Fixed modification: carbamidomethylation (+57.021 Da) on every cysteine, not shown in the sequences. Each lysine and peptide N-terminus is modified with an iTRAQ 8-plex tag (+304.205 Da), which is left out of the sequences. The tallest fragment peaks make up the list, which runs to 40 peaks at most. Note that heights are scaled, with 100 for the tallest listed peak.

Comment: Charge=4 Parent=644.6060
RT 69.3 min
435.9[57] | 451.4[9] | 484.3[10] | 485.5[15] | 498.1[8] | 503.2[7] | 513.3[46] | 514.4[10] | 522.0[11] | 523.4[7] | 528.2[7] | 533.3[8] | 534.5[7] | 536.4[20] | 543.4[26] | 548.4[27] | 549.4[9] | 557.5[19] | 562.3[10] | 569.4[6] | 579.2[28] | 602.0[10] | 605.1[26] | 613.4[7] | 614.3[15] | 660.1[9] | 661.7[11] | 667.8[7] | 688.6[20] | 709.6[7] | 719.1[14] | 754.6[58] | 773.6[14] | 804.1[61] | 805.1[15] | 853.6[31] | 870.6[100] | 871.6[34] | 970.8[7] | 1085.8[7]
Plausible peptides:
1. SGIM(ox)EEQLLDAVVPFLPLQR (confidence 90%)
Formula: C109[13C]7H191N28[15N]O34S
Error: -3.3 ppm
Backbone bonds with an ion: 7 of 19
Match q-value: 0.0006
Source protein: Torsin-2A (Tor2a, Q6AYR4)
Observed mass: 2574.395 Da
Residues the ladder does not order: S1-I3, M4-D10, F15-L16, P17-R20
Labelled peaks:
435.9: y7²⁺
485.5: y8²⁺
513.3: y4
514.4: y4 M+1
562.3: b3
719.1: b10²⁺
754.6: b11²⁺
773.6: y6
804.1: b12²⁺
853.6: b13²⁺
870.6: y7
871.6: y7 M+1

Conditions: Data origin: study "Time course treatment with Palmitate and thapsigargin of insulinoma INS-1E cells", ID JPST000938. The biological material was derived from Rattus rattus. Peptides were generated by digestion with trypsin. Fragmentation was carried out by CID, with LTQ Orbitrap Velos as the instrument. Fragment m/z values are accurate only to about 0.5.